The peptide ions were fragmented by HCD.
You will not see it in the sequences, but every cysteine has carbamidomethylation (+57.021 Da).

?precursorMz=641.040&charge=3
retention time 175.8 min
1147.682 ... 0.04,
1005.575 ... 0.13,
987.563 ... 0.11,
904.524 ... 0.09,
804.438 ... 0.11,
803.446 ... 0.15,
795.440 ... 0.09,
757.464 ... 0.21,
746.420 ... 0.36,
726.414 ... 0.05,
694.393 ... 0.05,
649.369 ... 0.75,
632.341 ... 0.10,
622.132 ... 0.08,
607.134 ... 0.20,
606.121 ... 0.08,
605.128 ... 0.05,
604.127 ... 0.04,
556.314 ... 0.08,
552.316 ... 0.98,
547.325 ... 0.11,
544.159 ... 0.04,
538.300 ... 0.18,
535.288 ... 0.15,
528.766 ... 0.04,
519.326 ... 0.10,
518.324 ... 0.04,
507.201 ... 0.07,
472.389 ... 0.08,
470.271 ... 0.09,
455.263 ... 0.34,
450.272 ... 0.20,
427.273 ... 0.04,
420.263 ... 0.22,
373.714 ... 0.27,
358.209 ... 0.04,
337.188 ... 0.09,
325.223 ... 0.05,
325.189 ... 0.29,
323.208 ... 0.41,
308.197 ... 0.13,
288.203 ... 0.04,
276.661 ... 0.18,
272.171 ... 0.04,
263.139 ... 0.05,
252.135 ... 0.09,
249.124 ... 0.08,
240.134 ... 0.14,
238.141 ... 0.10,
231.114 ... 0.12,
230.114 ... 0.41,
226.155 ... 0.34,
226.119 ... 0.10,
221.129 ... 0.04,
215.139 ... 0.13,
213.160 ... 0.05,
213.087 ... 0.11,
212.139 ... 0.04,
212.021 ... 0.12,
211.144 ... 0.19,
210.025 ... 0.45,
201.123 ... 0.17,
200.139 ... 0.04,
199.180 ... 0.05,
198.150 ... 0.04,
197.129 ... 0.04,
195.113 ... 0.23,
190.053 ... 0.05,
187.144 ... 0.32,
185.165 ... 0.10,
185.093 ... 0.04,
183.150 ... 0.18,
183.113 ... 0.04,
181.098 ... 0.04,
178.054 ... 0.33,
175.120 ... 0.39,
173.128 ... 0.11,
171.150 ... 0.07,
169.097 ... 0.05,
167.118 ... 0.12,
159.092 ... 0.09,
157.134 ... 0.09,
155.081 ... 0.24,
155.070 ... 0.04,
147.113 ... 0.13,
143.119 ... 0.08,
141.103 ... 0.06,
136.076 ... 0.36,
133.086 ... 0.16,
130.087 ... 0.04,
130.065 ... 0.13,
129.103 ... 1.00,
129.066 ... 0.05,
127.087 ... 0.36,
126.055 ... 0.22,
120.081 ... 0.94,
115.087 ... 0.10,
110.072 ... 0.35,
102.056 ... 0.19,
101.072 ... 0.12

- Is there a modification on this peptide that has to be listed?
  Yep: cyclisation to pyroglutamate on the N-terminus.

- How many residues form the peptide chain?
  18 residues long.

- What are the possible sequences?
  [Gln->pyro-Glu]-QKPLPPLFTLGPPPPKPN (good)

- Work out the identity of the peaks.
  101.072,Q immonium
120.081,F immonium
169.097,b3++
212.139,a2
213.087,y2-NH3
230.114,y2
240.134,b2
252.135,internal GPP
276.661,y5++
308.197,internal PLP
323.208,internal PPK
325.189,y6++
337.188,b3
358.209,y3
373.714,y7++
420.263,internal PPPK
450.272,b4
455.263,y4
535.288,y5-NH3
547.325,b5
552.316,y5
556.314,internal PPLFT
632.341,y6-NH3
649.369,y6
746.420,y7
757.464,b7
803.446,y8
904.524,b8
987.563,b9-H2O
1005.575,b9

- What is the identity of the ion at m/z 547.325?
  m/z 547.325 represents b5, namely the first 5 residues (QKPLP), charge 1+.

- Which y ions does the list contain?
  y2, y3, y4, y5, y6, y7 and y8.